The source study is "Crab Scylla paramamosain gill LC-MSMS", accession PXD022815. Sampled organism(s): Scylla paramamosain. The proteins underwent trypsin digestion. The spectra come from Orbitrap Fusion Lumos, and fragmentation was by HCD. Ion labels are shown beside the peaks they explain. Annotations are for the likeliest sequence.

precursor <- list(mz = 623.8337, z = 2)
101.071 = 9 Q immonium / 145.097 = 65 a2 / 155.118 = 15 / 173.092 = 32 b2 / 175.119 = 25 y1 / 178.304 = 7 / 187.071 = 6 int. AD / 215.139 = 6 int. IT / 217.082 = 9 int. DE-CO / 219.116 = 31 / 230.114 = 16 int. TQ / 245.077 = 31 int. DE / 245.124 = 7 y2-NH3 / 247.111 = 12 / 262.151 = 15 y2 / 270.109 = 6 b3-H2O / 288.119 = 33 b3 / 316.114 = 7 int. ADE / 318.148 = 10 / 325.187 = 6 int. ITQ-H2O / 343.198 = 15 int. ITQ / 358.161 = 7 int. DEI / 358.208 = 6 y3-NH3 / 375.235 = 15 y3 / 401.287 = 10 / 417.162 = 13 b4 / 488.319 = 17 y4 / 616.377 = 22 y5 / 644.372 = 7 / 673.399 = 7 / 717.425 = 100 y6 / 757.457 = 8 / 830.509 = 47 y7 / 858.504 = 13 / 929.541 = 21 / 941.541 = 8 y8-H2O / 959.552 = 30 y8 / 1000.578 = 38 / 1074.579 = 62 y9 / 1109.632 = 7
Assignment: TADEITQILSR
P(correct): 99%
Mods: none | Molecular formula: C52H91N15O20 | Theoretical neutral mass: 1245.6565 Da | Precursor mass error: -2.9 ppm | Matched intensity: 77% | Cleavages seen: 9 of 10 | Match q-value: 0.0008 | Protein match: Uncharacterized protein (D2DT04) | Protein's organism: Scylla paramamosain | Neutral mass: 1245.653 Da